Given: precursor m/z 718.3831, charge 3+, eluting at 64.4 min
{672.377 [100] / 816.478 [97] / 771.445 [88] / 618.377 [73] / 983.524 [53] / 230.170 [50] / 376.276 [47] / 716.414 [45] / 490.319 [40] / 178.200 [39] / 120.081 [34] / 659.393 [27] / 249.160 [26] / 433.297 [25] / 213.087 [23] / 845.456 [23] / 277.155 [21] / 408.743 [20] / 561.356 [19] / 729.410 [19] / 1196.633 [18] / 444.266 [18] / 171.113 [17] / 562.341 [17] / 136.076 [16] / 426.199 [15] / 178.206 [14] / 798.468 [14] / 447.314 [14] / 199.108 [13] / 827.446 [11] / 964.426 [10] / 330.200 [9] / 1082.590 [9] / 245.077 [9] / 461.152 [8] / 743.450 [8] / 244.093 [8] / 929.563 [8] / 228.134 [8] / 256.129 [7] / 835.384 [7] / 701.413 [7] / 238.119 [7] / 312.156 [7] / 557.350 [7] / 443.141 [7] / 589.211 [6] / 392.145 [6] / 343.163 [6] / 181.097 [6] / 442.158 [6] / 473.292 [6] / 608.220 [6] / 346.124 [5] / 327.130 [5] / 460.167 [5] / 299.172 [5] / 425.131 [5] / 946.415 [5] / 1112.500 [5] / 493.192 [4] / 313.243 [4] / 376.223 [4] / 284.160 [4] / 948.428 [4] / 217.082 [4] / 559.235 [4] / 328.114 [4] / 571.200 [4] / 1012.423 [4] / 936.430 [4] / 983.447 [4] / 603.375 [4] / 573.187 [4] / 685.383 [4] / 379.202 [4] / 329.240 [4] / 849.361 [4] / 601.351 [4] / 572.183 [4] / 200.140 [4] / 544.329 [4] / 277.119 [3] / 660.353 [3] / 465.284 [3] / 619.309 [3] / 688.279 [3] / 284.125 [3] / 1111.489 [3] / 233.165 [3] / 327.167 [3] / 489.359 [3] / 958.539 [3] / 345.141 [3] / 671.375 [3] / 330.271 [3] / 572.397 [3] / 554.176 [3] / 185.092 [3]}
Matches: {"YLVQDTDEFILPTGANK(+229.16)": "secure, 99%"}
PTMs: a TMT 6/10/11-plex tag on K17
Formula: C95[13C]4H154N21[15N]O31
Precursor mass error: +0.9 ppm
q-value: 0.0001
Protein match: Mitochondrial import inner membrane translocase subunit Tim23 (Timm23, Q9WTQ8)
Species: Mus musculus
Observed mass: 2152.127 Da
Peak identities: y1 = 376.276, y2 = 490.319, y3 = 561.356, y4 = 618.377, y6 = 816.478, y6²⁺ = 408.743, y7 = 929.563, y7²⁺ = 465.284, b2 = 277.155, b3 = 376.223, b5 = 619.309, b7 = 835.384, b8 = 964.426, b9 = 1111.489, y2-NH3 = 473.292, y3-NH3 = 544.329, y4-NH3 = 601.351, y5-H2O = 701.413, y6-H2O = 798.468, b8-H2O = 946.415, a2 = 249.160, a8 = 936.430, int. PTG-H2O = 238.119, int. PTG = 256.129, int. QDT-H2O = 327.130, int. PTGA = 327.167, int. TDE-H2O = 328.114, int. VQD = 343.163, int. QDT = 345.141, int. TDE = 346.124, int. DEF = 392.145, int. QDTD = 460.167, int. DTDE = 461.152, int. TDEF = 493.192, imm. F = 120.081, imm. Y = 136.076, cleaved tag = 230.170, b9 13C = 1112.500

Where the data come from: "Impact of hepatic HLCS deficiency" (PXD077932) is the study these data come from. The sample under study is from Mus musculus. Experimental condition: run type: fraction series; material: liver; genotype: Hlcs floxed; time: 24 h fasted; tmt mix: eGFP-injected control and iCre-injected Hlcs liver knockout; fraction: 15. For digestion, trypsin was used. The instrument was Orbitrap Fusion Lumos, and the fragmentation method was HCD.